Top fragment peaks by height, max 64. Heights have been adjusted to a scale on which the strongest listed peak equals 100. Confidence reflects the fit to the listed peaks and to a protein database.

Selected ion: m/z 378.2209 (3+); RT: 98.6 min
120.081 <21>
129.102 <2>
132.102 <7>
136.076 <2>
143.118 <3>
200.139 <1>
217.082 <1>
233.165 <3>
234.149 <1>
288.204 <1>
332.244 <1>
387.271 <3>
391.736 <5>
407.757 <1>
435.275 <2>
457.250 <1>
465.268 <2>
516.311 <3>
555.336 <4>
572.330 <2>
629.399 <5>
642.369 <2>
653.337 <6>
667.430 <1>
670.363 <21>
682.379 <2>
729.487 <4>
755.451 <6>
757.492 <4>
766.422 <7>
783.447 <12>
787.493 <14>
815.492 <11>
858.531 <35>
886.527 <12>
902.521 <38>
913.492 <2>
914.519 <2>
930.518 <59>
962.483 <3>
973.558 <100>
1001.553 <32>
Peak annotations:
132.10	y1 +L
670.36	b5
783.45	b6 +I
930.52	b7 +F
1001.55	b8 +A
653.34	b5-NH3
766.42	b6-NH3
913.49	b7-NH3
457.25	b7-NH3^2
217.08	a2
642.37	a5
755.45	a6
902.52	a7
973.56	a8
555.34	int(ERLR)
120.08	imm. F
Ranking:
1. DERLRIFAL | firm, 98%
Formula: C51H85N15O14 | Theoretical neutral mass: 1131.6400 Da | Precursor error: +0.7 ppm | Matched intensity: 72% | Bonds covered: 4 of 8 | Neutral mass: 1131.641 Da

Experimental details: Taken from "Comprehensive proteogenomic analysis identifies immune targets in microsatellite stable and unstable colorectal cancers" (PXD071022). Taxonomy: Homo sapiens. The sample: material: primary tumor tissue (colon); clinical group: colorectal adenocarcinoma; extract: HLA class I peptides (W6/32 immunoprecipitation). The analysis was done without digesting the sample with a protease. The peptides were measured on Orbitrap Ascend.